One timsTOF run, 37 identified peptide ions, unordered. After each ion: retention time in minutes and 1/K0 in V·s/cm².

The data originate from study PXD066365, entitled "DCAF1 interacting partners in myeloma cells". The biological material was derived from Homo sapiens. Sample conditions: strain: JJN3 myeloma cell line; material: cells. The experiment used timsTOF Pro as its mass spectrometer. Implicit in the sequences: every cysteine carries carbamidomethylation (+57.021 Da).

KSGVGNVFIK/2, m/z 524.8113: 41.8 min, 1/K0 0.852
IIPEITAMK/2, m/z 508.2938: 68.6 min, 1/K0 0.820
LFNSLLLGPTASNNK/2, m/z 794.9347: 88.1 min, 1/K0 1.030
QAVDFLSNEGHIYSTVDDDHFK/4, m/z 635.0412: 85.2 min, 1/K0 0.896
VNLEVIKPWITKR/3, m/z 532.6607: 76.4 min, 1/K0 0.802
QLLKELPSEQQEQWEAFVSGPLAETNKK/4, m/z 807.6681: 95.7 min, 1/K0 1.031
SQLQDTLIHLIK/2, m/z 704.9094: 90.6 min, 1/K0 1.017
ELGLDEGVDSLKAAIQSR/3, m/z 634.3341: 92.8 min, 1/K0 0.914
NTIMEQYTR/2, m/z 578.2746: 49.9 min, 1/K0 0.864
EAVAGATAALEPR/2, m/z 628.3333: 54.2 min, 1/K0 0.908
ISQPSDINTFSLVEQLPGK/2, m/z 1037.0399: 96.0 min, 1/K0 1.167
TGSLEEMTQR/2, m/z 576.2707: 44.6 min, 1/K0 0.862
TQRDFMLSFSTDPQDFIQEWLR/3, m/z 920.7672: 114.5 min, 1/K0 1.000
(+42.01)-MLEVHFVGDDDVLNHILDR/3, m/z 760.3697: 110.0 min, 1/K0 1.001
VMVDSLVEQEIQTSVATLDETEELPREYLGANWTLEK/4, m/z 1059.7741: 118.7 min, 1/K0 1.203
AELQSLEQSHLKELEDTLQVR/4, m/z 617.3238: 91.9 min, 1/K0 0.870
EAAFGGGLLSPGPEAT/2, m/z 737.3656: 90.6 min, 1/K0 0.981
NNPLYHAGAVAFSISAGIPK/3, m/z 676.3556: 92.9 min, 1/K0 0.963
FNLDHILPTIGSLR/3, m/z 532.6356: 71.5 min, 1/K0 0.833
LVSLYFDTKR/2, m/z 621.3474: 64.3 min, 1/K0 0.939
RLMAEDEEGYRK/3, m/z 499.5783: 33.9 min, 1/K0 0.791
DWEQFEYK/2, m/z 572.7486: 73.5 min, 1/K0 0.869
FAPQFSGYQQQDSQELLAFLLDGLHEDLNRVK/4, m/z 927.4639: 114.0 min, 1/K0 1.074
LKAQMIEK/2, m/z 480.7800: 33.6 min, 1/K0 0.802
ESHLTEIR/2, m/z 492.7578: 47.8 min, 1/K0 0.809
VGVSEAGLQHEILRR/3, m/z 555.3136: 61.4 min, 1/K0 0.829
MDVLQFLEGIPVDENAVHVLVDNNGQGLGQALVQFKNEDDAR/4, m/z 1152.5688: 116.1 min, 1/K0 1.025
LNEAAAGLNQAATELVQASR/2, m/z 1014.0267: 92.3 min, 1/K0 1.151
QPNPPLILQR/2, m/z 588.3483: 61.9 min, 1/K0 0.878
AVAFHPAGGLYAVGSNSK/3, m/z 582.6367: 62.4 min, 1/K0 0.805
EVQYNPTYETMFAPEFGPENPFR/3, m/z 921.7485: 106.4 min, 1/K0 1.079
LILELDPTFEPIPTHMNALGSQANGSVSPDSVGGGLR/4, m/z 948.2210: 106.3 min, 1/K0 1.070
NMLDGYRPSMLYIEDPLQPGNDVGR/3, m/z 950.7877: 101.4 min, 1/K0 0.985
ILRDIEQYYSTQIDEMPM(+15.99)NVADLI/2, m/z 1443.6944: 111.2 min, 1/K0 1.392
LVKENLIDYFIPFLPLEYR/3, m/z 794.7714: 115.9 min, 1/K0 0.957
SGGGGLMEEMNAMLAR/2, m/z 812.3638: 98.7 min, 1/K0 1.033
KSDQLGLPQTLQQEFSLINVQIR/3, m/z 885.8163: 108.2 min, 1/K0 0.958